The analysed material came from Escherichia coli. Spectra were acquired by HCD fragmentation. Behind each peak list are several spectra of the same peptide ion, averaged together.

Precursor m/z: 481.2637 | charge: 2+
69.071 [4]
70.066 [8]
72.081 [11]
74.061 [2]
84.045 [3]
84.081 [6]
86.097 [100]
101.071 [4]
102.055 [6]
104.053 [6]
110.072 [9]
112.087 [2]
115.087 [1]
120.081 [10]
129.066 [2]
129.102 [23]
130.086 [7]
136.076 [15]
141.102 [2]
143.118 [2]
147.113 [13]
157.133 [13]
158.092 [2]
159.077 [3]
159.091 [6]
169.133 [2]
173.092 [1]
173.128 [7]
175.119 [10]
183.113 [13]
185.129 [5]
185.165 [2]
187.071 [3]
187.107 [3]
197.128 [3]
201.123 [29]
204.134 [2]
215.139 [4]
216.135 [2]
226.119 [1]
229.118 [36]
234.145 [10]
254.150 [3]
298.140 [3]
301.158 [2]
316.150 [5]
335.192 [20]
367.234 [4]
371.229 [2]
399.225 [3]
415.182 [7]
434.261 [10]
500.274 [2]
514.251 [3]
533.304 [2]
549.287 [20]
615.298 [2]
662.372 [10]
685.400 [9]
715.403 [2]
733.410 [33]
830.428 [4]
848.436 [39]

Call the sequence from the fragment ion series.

The precursor appears at m/z 481.2637 with charge 2+; its neutral mass is 960.513 Da.

y fragments, read from the C-terminus, starting with one water and one proton (19.018):
y1 147.113: +128.095 = K
y2 234.145: +87.032 = S
y3 335.192: +101.047 = T
y4 434.261: +99.069 = V
y5 549.287: +115.026 = D
y6 662.372: +113.085 = L/I
y7 733.410: +71.038 = A
y8 848.436: +115.026 = D
Intact peptide (MH+) less the final y ion: 113.08 = L/I

The spectrum matches IDAIDVTSK, whose calculated mass is 960.513 Da. Telling L from I takes more than these masses.

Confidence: near certain
Fragment annotation:
147.113	y1+ +K
234.145	y2+ +S
335.192	y3+ +T
434.261	y4+ +V
549.287	y5+ +D
662.372	y6+ +I
733.410	y7+ +A
848.436	y8+ +D
229.118	b2+ +ID
129.102	y1-H2O+
130.086	y1-NH3+
216.135	y2-H2O+
715.403	y7-H2O+
830.428	y8-H2O+
201.123	a2+
157.133	int. AI-CO
159.077	int. DA-CO
185.129	int. AI
187.071	int. DA
298.140	int. DVT-H2O
316.150	int. DVT
399.225	int. AIDV
415.182	int. DAID
72.081	imm. V
74.061	imm. T
84.081	imm. K-NH3
86.097	imm. L/I